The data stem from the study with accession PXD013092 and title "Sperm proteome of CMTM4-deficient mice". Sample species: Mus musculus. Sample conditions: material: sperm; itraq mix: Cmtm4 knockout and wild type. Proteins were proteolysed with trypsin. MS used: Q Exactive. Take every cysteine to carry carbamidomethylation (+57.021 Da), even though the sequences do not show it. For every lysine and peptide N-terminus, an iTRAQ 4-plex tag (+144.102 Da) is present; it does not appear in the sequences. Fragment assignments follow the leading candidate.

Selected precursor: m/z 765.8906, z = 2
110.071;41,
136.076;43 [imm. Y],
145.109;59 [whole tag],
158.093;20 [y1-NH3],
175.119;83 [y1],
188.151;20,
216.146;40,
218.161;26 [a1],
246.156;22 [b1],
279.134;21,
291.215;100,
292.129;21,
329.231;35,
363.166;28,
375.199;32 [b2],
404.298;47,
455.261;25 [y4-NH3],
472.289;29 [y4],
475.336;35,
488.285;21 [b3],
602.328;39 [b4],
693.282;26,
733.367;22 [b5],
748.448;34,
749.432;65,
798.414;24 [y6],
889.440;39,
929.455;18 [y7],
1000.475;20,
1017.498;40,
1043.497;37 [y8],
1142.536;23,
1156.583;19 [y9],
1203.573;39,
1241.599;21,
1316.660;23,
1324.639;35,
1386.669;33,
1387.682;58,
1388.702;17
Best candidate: TELNMYYPISR - 99%
Precursor error: -0.2 ppm | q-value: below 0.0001 | Protein's organism: Mus musculus | Observed mass: 1529.767 Da